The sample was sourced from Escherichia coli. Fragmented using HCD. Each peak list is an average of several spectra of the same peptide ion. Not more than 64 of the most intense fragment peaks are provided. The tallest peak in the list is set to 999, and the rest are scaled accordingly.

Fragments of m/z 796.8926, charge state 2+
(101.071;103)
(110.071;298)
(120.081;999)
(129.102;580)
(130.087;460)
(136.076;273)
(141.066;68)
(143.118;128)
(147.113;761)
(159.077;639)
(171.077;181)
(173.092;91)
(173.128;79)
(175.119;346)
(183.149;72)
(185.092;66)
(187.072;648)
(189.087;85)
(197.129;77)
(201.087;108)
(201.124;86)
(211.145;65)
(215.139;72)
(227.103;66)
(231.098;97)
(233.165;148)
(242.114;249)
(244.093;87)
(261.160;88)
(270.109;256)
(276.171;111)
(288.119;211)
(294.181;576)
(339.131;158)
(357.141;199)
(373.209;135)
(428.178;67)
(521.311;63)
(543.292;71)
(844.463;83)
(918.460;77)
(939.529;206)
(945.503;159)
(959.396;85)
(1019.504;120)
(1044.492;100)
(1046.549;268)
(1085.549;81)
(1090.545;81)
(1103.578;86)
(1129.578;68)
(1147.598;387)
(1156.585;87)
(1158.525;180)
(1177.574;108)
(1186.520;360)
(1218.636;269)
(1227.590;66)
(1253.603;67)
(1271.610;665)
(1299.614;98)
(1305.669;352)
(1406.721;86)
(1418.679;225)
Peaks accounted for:
ion	m/z
y5	543.292
y8	844.463
y9	945.503
y10	1046.549
y11	1147.598
y12	1218.636
y13	1305.669
y14	1406.721
b2	187.072
b3	288.119
y11-H2O	1129.578
b3-H2O	270.109
b4-H2O	357.141
b5-H2O	428.178
a2	159.077
Imm-F	120.081
Candidate sequences:
#1 DATSATTTTSLGGLFK and a sodium ion in place of a proton (+21.982 Da), position not fixed by the fragments, probability 0.99
Protein's organism: Escherichia coli